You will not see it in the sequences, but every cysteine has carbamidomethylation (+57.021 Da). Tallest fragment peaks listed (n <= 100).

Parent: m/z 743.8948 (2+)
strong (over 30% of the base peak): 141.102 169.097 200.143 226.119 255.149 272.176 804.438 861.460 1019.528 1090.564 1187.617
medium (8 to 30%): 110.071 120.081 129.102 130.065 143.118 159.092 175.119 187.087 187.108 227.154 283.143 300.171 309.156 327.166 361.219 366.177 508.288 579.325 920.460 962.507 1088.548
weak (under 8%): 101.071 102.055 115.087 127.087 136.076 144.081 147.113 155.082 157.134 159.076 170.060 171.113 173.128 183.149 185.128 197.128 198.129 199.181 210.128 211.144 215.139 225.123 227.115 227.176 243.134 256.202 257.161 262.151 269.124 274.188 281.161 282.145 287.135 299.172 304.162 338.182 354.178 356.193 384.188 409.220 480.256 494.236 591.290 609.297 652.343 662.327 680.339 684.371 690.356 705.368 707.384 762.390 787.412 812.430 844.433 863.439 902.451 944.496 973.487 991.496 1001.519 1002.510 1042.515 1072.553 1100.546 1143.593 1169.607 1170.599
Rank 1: WLPAGTGPQAFSRV
Chance of being right: 99%
Other contenders: none close
Modified residues: none
Molecular formula: C69H103N19O18
Calculated mass: 1485.7728 Da
Explained intensity: 66%
Bond coverage: 11 of 13
From protein: Vasodilator-stimulated phosphoprotein (VASP, P50552)
Measured neutral mass: 1485.775 Da
Order not fixed by the main ion series: W1-L2, R13-V14
Ion assignments: 101.07 -> immonium Q | 120.08 -> immonium F | 127.09 -> internal GP-CO | 141.10 -> internal PA-CO | 155.08 -> internal GP | 159.08 -> internal GT | 159.09 -> immonium W | 169.10 -> internal PA | 183.15 -> internal LP-CO | 211.14 -> internal LP | 226.12 -> internal PQ | 257.16 -> y2-NH3 | 272.18 -> a2 | 274.19 -> y2 | 287.14 -> internal AGTG | 300.17 -> b2 | 327.17 -> internal PAGT | 354.18 -> internal GPQA | 361.22 -> y3 | 384.19 -> internal TGPQ | 508.29 -> y4 | 579.33 -> y5 | 690.36 -> y6-NH3 | 707.38 -> y6 | 762.39 -> b8-H2O | 787.41 -> y7-NH3 | 804.44 -> y7 | 844.43 -> y8-NH3 | 861.46 -> y8 | 944.50 -> y9-H2O | 962.51 -> y9 | 1001.52 -> y10-H2O | 1002.51 -> y10-NH3 | 1019.53 -> y10 | 1072.55 -> y11-H2O | 1090.56 -> y11 | 1169.61 -> y12-H2O | 1170.60 -> y12-NH3 | 1187.62 -> y12

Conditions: This sample is of Homo sapiens origin. Conditions of this sample: clinical group: histologically normal; time: adult; material: B cells; extract: basic reversed-phase peptide fractionation; method: basic reversed-phase fractionation, LTQ Orbitrap Velos; fraction: 17. Fragment ions were generated by HCD.